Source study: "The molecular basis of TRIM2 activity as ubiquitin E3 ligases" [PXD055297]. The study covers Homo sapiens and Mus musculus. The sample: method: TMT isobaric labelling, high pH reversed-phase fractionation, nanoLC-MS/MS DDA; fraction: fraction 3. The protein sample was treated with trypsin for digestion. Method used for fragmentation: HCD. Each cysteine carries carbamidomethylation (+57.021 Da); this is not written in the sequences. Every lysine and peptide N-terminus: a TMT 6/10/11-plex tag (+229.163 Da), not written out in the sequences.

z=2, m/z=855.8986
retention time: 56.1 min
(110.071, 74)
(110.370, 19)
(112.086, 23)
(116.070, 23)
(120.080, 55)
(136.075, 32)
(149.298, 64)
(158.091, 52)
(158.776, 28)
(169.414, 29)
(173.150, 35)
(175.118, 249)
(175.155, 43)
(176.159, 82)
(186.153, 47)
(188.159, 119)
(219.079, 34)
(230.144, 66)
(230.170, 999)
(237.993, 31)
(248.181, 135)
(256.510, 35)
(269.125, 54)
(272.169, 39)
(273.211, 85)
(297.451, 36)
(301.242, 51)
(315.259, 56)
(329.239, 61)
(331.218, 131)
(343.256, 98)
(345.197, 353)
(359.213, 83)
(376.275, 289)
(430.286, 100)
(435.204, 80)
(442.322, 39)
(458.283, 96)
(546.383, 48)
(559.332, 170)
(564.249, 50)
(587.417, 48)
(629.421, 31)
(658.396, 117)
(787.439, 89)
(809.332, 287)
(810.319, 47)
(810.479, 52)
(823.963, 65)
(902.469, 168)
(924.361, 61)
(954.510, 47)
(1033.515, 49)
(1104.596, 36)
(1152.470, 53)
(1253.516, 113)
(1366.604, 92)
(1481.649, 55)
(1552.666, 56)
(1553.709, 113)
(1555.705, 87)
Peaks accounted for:
  175.12 y_1 +R
  435.20 y_3 +ME
  564.25 y_4 +E
  809.33 y_6 +MN
  924.36 y_7 +D
  1152.47 y_9 +VE
  1253.52 y_10 +T
  1366.60 y_11 +I
  345.20 b_1 +D
  458.28 b_2 +I
  559.33 b_3 +T
  658.40 b_4 +V
  787.44 b_5 +E
  902.47 b_6 +D
  1033.52 b_7 +M
  158.09 y_1-NH3
  430.29 a_2
  112.09 imm. R-NH3
  230.17 tag ion
Peptide matches:
- DITVEDMNEMER	99%
Modified residues: only the fixed ones | Molecular formula: C66[13C]4H116N17[15N]O27S2 | Mass error: +1.4 ppm | Matched intensity: 55% | Bonds covered: 10 of 11 | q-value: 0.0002 | Neutral mass: 1709.783 Da